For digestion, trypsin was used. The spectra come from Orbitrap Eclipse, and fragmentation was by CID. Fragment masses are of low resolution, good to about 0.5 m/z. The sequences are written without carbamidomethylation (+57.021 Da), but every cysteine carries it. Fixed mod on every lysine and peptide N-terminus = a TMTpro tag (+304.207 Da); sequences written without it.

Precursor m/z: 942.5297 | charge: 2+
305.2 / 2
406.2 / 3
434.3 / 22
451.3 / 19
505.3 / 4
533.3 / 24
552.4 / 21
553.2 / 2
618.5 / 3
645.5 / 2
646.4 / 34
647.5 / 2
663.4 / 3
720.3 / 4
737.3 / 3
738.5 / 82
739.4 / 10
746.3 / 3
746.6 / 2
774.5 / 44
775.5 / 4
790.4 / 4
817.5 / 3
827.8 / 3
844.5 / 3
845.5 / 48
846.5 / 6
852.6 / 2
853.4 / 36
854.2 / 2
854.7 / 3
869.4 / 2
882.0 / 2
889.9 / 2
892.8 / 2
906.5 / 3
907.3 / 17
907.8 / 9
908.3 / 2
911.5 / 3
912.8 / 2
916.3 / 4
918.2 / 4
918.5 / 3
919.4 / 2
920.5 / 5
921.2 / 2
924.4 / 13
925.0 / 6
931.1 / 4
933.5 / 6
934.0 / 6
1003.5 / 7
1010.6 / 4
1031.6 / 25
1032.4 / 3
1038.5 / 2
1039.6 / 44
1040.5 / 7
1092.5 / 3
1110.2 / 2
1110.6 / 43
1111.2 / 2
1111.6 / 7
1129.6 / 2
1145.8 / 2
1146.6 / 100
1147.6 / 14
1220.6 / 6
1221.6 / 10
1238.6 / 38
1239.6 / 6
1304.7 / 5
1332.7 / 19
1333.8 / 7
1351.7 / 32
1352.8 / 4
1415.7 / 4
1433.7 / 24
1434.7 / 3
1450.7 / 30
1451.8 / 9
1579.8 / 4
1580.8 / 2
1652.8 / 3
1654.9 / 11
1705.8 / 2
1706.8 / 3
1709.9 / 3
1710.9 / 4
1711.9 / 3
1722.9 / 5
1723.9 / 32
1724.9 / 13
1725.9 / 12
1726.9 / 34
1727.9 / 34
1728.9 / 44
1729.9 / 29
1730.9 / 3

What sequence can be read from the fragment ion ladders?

Taking the precursor at m/z 942.5297 with its charge of 2+, we get a neutral mass of 1883.045 Da.

y ions read from the C-terminal end; the starting point is water plus a proton (19.018):
y1 451.3: +432.3 = K(+304.21)
y2 552.4: +101.1 = T
y3 738.5: +186.1 = W
y4 853.4: +114.9 = D
y5 1039.6: +186.2 = W
y6 1110.6: +71.0 = A
y7 1238.6: +128.0 = Q
y8 1351.7: +113.1 = L/I
y9 1450.7: +99.0 = V
Intact peptide (MH+) less the final y ion: 433.4 = E with the terminal +304.21

Series: b; read from: N-terminus; start: a proton (1.007):
b1 434.3: +433.3 = E with the terminal +304.21
b2 533.3: +99.0 = V
b3 646.4: +113.1 = L/I
b4 774.5: +128.1 = Q
b5 845.5: +71.0 = A
b6 1031.6: +186.1 = W
b7 1146.6: +115.0 = D
b8 1332.7: +186.1 = W
b9 1433.7: +101.0 = T
From the final b ion to the whole peptide (MH+ minus water): 432.3 = K(+304.21)

The match is EVLQAWDWTK (calculated mass 1883.044 Da). The mass differences alone cannot distinguish L from I.

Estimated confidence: almost certain
Assignments:
  1146.6 b7
  738.5 y3
  845.5 b5
  774.5 b4
  1039.6 y5
  1110.6 y6
  1238.6 y7
  853.4 y4
  646.4 b3
  1351.7 y8
  1450.7 y9
  1031.6 b6
  1433.7 b9
  533.3 b2
  434.3 b1
  552.4 y2
  451.3 y1
  1332.7 b8
  1147.6 b7 isotope
  1221.6 y7-NH3
  739.4 y3 isotope
  1451.8 y9 isotope
  1040.5 y5 isotope
  846.5 b5 isotope
  1239.6 y7 isotope
  1220.6 y7-H2O
  933.5 parent-H2O++
  1304.7 a8
  1352.8 y8 isotope
  1415.7 b9-H2O
  505.3 a2
  775.5 b4 isotope
  618.5 a3
  1032.4 b6 isotope
  1434.7 b9 isotope
  406.2 a1
  817.5 a5
  1092.5 y6-H2O
  553.2 y2 isotope
  1129.6 b7-NH3
  647.5 b3 isotope